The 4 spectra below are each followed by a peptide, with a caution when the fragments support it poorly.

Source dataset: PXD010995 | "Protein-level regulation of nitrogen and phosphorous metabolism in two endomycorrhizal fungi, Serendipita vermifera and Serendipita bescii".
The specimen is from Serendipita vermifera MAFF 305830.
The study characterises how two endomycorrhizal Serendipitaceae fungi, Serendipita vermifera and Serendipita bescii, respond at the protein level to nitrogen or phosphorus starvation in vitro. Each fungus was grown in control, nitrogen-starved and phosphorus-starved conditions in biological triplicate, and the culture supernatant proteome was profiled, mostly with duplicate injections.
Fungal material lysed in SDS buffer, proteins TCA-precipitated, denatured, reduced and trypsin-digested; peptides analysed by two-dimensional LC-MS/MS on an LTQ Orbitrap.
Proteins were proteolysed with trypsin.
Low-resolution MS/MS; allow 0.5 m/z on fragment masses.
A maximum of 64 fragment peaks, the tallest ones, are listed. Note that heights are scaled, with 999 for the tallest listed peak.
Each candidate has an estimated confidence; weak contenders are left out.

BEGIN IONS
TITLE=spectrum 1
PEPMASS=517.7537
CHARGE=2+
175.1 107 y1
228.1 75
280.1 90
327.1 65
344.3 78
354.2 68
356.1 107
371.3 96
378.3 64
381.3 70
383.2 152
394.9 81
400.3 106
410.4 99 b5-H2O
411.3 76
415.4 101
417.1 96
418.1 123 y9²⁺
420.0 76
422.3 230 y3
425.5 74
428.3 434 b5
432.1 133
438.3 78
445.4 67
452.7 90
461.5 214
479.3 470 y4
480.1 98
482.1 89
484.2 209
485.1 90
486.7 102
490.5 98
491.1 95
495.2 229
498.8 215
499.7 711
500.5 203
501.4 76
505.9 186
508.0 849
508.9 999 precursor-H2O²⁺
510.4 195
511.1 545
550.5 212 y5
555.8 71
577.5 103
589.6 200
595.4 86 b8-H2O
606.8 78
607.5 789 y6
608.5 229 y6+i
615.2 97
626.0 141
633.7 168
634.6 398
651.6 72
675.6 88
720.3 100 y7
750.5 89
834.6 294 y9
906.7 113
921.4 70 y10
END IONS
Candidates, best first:
* LSGGLGAGSC(+57.02)R [very likely]
Elemental formula: C40H71N15O15S
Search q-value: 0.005

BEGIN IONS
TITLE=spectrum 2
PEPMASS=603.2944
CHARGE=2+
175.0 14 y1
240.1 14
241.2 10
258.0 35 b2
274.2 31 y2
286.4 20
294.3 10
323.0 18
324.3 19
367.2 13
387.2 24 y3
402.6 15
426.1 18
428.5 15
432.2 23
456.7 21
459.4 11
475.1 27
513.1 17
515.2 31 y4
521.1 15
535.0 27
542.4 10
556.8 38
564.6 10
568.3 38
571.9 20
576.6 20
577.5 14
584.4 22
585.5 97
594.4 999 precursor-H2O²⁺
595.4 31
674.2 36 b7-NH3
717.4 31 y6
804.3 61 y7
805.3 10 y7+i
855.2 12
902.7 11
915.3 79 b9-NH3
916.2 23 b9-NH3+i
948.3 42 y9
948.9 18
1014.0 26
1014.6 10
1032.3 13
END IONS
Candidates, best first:
* QEGSSDSQLVR [very likely]
Elemental formula: C47H80N16O21
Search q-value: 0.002

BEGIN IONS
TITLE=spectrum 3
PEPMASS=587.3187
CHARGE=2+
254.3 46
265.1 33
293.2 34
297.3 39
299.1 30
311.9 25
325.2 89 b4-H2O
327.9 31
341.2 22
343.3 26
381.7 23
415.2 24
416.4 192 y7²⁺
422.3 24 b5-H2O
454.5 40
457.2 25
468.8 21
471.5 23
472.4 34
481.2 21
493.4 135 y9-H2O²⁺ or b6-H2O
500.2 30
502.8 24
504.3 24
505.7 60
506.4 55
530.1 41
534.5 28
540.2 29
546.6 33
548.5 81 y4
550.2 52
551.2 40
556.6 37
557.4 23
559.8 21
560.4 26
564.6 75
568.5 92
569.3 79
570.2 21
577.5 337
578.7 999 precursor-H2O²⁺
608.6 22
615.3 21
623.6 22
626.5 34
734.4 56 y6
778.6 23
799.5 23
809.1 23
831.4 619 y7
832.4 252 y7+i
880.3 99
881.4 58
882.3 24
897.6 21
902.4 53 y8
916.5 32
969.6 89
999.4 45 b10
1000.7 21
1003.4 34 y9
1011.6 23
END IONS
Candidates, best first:
* VATAPADPIYR [likely]

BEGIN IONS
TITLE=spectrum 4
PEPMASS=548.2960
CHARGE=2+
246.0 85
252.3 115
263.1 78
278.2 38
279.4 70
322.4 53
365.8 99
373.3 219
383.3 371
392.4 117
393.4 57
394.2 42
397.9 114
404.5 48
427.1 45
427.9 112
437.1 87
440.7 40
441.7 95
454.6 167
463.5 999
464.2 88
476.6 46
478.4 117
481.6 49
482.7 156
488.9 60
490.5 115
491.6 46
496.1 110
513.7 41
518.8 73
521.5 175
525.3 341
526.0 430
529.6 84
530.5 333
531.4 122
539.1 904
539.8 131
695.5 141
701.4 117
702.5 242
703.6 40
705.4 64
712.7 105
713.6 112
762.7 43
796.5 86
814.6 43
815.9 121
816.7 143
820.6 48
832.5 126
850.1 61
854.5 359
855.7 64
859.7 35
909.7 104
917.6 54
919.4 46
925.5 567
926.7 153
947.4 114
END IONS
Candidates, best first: no reliable match